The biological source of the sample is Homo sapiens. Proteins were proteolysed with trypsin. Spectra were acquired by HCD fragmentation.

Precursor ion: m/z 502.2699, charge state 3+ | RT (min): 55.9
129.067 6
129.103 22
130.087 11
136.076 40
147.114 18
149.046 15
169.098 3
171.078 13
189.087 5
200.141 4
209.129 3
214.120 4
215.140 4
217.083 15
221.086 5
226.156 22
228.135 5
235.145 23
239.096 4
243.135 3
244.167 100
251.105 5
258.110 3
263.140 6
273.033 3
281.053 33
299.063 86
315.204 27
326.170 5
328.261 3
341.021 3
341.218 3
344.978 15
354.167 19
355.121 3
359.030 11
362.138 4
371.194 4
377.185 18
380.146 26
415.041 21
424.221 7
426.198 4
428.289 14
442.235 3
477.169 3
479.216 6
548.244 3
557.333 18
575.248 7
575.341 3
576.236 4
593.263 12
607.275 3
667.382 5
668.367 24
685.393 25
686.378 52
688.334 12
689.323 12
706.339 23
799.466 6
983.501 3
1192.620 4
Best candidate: TDYVNLIQ[Deamidated]ELAPK (99%)
Mods: deamidation on Q8
Elemental formula: C68H109N15O23
Calculated mass: 1503.7821 Da
Share of listed intensity explained: 63%
Bonds covered: 11 of 12
Protein's organism: Homo sapiens
Precursor neutral mass: 1503.788 Da
Order taken from the database: T1-D2
Fragment assignments: 129.103 y1-H2O; 130.087 y1-NH3; 136.076 imm. Y; 147.114 y1; 169.098 int(AP); 189.087 a2; 200.141 int(NL-CO); 214.120 int(VN); 215.140 int(IQ[Deamidated]-CO); 217.083 b2; 226.156 y2-H2O; 228.135 int(NL); 235.145 int(YV-CO); 243.135 int(IQ[Deamidated]); 244.167 y2; 263.140 int(YV); 315.204 y3; 341.218 int(NLI); 362.138 b3-H2O; 377.185 int(YVN); 380.146 b3; 428.289 y4; 479.216 b4; 557.333 y5; 575.248 b5-H2O; 576.236 b5-NH3; 593.263 b5; 668.367 y6-H2O; 686.378 y6; 688.334 b6-H2O; 689.323 b6-NH3; 706.339 b6; 799.466 y7